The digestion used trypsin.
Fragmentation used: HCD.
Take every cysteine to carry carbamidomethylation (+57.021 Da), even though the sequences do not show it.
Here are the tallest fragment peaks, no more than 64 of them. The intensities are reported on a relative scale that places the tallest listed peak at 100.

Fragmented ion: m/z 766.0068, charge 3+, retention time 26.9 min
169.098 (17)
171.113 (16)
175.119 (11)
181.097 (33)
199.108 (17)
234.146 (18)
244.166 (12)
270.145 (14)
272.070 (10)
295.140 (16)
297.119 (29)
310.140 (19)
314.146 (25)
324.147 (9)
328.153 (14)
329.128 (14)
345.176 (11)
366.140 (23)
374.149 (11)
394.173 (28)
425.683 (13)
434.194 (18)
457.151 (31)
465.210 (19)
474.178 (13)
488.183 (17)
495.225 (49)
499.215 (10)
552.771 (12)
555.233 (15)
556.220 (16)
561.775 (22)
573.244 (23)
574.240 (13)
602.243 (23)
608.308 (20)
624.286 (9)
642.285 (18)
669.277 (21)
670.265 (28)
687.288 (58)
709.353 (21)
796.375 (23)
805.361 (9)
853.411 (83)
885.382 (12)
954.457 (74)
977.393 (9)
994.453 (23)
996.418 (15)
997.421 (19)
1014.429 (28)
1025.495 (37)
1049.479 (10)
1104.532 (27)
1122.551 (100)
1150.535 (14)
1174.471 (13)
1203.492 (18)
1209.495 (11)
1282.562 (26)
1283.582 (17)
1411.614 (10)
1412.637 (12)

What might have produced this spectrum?
QGQCVNPTECPATGSTLTCSK
Probability correct: 99%

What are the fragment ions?
mz,ion
169.098,internal PA
171.113,internal PT-28
181.097,internal PT-18
199.108,internal PT
234.146,y2
270.145,internal PAT
297.119,b3-17
314.146,b3
329.128,internal CPA
374.149,internal CVN
394.173,y3
457.151,b4-17
474.178,b4
488.183,internal PTEC
495.225,y4
552.771,y11-18^2+
555.233,b5-18
556.220,b5-17
561.775,y11^2+
573.244,b5
608.308,y5
669.277,b6-18
670.265,b6-17
687.288,b6
709.353,y6
796.375,y7
805.361,y15^2+
853.411,y8
885.382,b8
954.457,y9
996.418,b9-18
997.421,b9-17
1014.429,b9
1025.495,y10
1104.532,y11-18
1122.551,y11
1174.471,b10
1282.562,y12
1411.614,y13